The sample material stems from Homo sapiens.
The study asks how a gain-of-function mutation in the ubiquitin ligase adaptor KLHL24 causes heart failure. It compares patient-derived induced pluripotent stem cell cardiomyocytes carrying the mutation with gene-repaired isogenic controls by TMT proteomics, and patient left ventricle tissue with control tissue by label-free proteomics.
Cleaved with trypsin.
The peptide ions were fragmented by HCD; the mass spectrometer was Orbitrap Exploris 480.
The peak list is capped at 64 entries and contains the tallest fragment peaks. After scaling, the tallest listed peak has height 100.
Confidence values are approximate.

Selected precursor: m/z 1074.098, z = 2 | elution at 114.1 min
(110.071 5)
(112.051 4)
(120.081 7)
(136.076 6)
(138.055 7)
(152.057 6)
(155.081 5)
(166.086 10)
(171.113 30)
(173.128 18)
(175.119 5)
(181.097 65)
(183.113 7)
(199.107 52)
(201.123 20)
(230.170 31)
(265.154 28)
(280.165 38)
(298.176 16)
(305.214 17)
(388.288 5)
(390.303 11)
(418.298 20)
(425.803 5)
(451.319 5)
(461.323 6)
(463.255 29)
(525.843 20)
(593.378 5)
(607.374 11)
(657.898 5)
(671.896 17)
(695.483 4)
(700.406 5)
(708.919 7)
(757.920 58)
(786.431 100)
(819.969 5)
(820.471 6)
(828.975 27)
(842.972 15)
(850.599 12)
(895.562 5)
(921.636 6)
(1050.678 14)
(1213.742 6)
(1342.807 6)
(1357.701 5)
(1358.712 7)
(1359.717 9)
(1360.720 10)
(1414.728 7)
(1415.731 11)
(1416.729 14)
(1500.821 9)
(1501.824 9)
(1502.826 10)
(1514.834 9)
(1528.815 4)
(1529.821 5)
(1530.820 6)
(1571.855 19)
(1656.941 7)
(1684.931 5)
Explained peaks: 166.086 is y1+ | 265.154 is y2+ | 463.255 is y4+ | 418.298 is b1+ | 850.599 is b2+ | 921.636 is b3+ | 1050.678 is b4+ | 1213.742 is b5+ | 700.406 is b7++ | 1514.834 is b8+ | 757.920 is b8++ | 1571.855 is b9+ | 786.431 is b9++ | 1684.931 is b10+ | 842.972 is b10++ | 390.303 is a1+ | 1656.941 is a10+ | 280.165 is int. PTV-H2O | 298.176 is int. PTV | 120.081 is imm. F | 136.076 is imm. Y | 305.214 is tag ion
Call: [TMTpro]-IK[TMTpro]AEYEGDGIPTVF
Certainty: very high
Runners-up: none in contention
Molecular formula: C87[13C]14H157N17[15N]4O29; Explained intensity: 47%; Bonds covered: 11 of 13; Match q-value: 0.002; Measured neutral mass: 2146.181 Da; Termini: one end was not made by the enzyme